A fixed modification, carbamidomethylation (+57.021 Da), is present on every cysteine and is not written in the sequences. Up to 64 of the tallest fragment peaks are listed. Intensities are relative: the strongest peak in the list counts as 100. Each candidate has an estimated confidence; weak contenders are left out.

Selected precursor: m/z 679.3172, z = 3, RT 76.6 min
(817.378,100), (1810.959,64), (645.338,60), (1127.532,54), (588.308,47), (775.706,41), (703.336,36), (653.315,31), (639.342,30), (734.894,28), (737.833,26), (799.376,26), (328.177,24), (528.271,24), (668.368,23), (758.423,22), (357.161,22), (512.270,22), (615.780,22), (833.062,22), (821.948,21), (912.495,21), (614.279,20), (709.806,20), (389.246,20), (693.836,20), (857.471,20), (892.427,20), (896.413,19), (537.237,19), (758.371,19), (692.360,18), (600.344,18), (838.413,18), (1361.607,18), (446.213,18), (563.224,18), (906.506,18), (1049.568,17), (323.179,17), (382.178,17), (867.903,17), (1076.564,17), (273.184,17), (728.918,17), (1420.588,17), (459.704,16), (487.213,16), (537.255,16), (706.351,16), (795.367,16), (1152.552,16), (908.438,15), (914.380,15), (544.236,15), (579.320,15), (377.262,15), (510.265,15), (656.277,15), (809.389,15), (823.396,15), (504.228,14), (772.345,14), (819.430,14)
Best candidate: STLPEFYAYFNDANDIR
Estimated confidence: secure, 99%
Lower-ranked matches: none found
Mods: none | Theoretical neutral mass: 2034.9323 Da | Precursor mass error: -1.3 ppm | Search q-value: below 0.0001 | Source protein: RagB/SusD domain protein (Fjoh_3126, A5FF76) | Position in protein: 316-332 | Organism: Flavobacterium johnsoniae
Fragment annotation: 817.378: y7+, 1127.532: y9+, 588.308: y5+, 703.336: y6+, 799.376: y7-H2O+, 528.271: b5+, 537.237: int(PEFY), 838.413: b7+, 1361.607: y11+, 382.178: int(FYA), 867.903: y14++, 510.265: b5-H2O+

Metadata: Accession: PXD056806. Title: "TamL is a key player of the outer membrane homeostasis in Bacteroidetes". Material from Flavobacterium johnsoniae was analysed. Sample details: medium: CYE medium. The digest was prepared with trypsin. Mass spectrometer: timsTOF Pro.